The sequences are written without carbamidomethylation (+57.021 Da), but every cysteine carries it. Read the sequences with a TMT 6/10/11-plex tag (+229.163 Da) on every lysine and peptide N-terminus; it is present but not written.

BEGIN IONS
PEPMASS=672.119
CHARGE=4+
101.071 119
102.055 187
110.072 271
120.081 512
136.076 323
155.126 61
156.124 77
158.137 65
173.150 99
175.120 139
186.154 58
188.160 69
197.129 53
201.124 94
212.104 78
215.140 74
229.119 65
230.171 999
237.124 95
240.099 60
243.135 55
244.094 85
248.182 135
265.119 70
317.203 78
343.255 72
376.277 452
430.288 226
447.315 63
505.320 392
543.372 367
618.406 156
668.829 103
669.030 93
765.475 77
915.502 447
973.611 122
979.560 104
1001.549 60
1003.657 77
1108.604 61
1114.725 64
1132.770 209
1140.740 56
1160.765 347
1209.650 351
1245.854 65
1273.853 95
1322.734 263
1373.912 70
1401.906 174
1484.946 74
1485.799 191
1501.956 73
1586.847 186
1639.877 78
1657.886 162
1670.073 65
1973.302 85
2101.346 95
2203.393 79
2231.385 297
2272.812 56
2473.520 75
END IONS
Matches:
#1 SLLEQDLATYITECSSLKR (0.99)
Formula: C111[13C]8H199N27[15N]2O38S; Matched intensity: 43%; Organism: Homo sapiens; Precursor neutral mass: 2684.447 Da
What each peak is: imm(Q) at 101.071, imm(E) at 102.055, imm(Y) at 136.076, y1 at 175.120, intact tag at 230.171, b1 at 317.203, b2 at 430.288, b3 at 543.372, b6 at 915.502, y6 at 979.560, y7 at 1108.604, y8 at 1209.650, y9 at 1322.734, y10 at 1485.799, y11 at 1586.847, y12-H2O at 1639.877, y12 at 1657.886

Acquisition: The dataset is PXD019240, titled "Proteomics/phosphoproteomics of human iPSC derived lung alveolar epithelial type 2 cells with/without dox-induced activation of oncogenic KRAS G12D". Taxonomy: Homo sapiens. The sample: strain: iPSC line with NKX2-1 GFP and SFTPC tdTomato reporters; material: iPSC-derived alveolar epithelial type 2 cells; genotype: doxycycline-inducible KRAS G12D in AAVS1; extract: whole proteome; tmt mix: doxycycline vs vehicle. The proteins underwent trypsin digestion. Analysis was carried out on Q Exactive HF-X. Peaks come from MaxQuant's processed lists, in which most multiply charged fragments are given as 1+.